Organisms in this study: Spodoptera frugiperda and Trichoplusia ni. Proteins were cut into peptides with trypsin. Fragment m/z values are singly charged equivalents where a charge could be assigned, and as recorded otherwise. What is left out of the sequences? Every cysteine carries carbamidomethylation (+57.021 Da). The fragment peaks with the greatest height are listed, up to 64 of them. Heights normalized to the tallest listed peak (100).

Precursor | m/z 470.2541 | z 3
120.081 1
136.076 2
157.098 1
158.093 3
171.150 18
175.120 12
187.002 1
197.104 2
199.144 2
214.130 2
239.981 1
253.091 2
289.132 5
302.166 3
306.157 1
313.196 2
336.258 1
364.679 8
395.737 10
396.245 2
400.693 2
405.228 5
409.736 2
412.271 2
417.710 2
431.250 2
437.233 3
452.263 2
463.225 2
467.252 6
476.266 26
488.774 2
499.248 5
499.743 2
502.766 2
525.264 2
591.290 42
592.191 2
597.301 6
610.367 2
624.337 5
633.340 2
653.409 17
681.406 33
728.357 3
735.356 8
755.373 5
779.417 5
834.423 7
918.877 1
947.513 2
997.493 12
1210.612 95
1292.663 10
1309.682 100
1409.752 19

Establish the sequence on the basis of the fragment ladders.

At charge 3+, a precursor m/z of 470.2541 gives a neutral mass of 1407.740 Da.

The y series is read from the C-terminus and starts from water plus a proton (19.018):
y1 175.120: +156.102 = R
y2 306.157: +131.037 = M
y3 405.228: +99.071 = V
y4 476.266: +71.038 = A
y5 591.290: +115.024 = D
y6 728.357: +137.067 = H
y 997.493: +269.136 = a stretch that the mass alone does not identify
y 1210.612: +213.119 = a gap consistent with G + R, or N + V
y 1309.682: +99.070 = V
Taking the last y ion from MH+ leaves 99.07 = V

From a start of one proton (1.007), the b ions read from the N-terminal end:
b2 199.144: +198.137 = possibly V + V
b4 412.271: +213.127 = a gap consistent with G + R, or N + V
b6 610.367: +198.096 = a gap consistent with P + T
b7 681.406: +71.039 = A

Putting the steps together: VV[gap 213.127][gap 198.096]AHDAVMR. This is not a full sequence.

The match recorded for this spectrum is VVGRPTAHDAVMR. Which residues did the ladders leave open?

213.127 Da is GR, whose residues add up to 213.123.
198.096 Da is PT, whose residues add up to 198.100.
Whole peptide: calculated 1407.741 Da, measured 1407.740.

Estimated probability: 99%
Peak assignments: {"175.120": "y(1)", "306.157": "y(2)", "405.228": "y(3)", "476.266": "y(4)", "591.290": "y(5)", "728.357": "y(6)", "364.679": "y(6)++", "997.493": "y(9)", "499.248": "y(9)++", "1210.612": "y(11)", "1309.682": "y(12)", "437.233": "y(12)+++", "199.144": "b(2)", "412.271": "b(4)", "610.367": "b(6)", "681.406": "b(7)", "409.736": "b(8)++", "467.252": "b(9)++", "502.766": "b(10)++", "158.093": "y(1)-NH3", "289.132": "y(2)-NH3", "597.301": "y(11)-NH3++", "1292.663": "y(12)-NH3", "171.150": "a(2)", "653.409": "a(7)", "157.098": "VG internal", "214.130": "GR internal", "313.196": "VGR internal"}